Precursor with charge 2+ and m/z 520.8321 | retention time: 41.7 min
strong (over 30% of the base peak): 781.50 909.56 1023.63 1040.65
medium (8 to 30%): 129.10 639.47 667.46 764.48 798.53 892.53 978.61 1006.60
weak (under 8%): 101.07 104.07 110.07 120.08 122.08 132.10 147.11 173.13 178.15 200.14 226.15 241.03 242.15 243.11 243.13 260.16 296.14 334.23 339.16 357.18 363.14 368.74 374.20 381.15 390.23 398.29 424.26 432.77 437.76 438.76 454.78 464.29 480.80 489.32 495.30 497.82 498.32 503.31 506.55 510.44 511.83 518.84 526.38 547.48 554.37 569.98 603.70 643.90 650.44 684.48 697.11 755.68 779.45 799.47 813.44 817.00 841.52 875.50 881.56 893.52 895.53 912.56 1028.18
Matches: {"KIRGVINQL": "99%"}
Chemical formula: C46H85N15O12
Mass error: -0.5 ppm
Matched intensity: 62%
Bonds covered: 7 of 8
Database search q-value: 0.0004
Protein: Cytoplasmic dynein 2 light intermediate chain 1 (DYNC2LI1, Q8TCX1)
Position in protein: 229-237
Organism: Homo sapiens
Precursor neutral mass: 1039.650 Da
Stretches of unproven order: G4-V5
Interpreted peaks: 101.07 -> imm(Q); 132.10 -> y1; 242.15 -> y2-18; 243.13 -> y2-17; 260.16 -> y2; 334.23 -> b6(2+); 357.18 -> y3-17; 374.20 -> y3; 398.29 -> b3; 511.83 -> parent-18(2+); 526.38 -> a5; 554.37 -> b5; 639.47 -> a6; 650.44 -> b6-17; 667.46 -> b6; 764.48 -> b7-17; 781.50 -> b7; 799.47 -> y7; 881.56 -> a8; 892.53 -> b8-17; 895.53 -> y8-17; 909.56 -> b8; 912.56 -> y8; 1040.65 -> parent

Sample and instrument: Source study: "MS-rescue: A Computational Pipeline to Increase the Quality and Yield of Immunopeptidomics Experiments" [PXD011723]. Species: Homo sapiens. Immunopeptidomics of the Jurkat T-cell leukemia line, in which HLA class I peptides were isolated after cell lysis with different detergents at concentrations above or below their critical micelle concentration. The data serve to test a computational pipeline that refines peptide-spectrum assignment using the HLA allele binding specificities of the cell line. The peptides were measured without protease digestion. The measurements were made on Orbitrap Fusion Lumos.